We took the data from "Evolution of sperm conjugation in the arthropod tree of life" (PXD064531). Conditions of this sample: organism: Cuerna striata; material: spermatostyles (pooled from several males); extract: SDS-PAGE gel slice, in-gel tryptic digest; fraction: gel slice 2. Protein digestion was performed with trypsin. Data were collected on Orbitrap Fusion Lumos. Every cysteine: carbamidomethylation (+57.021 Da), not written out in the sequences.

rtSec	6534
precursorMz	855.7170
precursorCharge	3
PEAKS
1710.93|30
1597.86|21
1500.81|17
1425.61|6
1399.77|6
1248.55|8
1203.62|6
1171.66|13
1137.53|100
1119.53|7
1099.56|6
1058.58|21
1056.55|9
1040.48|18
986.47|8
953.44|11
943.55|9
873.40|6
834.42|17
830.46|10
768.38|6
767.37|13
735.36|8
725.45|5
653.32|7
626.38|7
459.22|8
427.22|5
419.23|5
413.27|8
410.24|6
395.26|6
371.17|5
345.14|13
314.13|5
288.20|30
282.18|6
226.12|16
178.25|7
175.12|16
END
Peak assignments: y1 (175.12), internal QP (226.12), y2 (288.20), b3 (345.14), y5 (653.32), y6 (767.37), y7 (953.44), y8 (1040.48), y9-18 (1119.53), y9 (1137.53), y10-17 (1248.55), y11 (1425.61)
Assignment: TQDVSIDSFFCQPSWNSYDLR
Match confidence: fairly high
Monoisotopic mass: 2564.1278 Da; Precursor error: +0.5 ppm; Neutral mass: 2564.129 Da; Order taken from the database: T1-D3, V4-F10, C11-Q12, S17-D19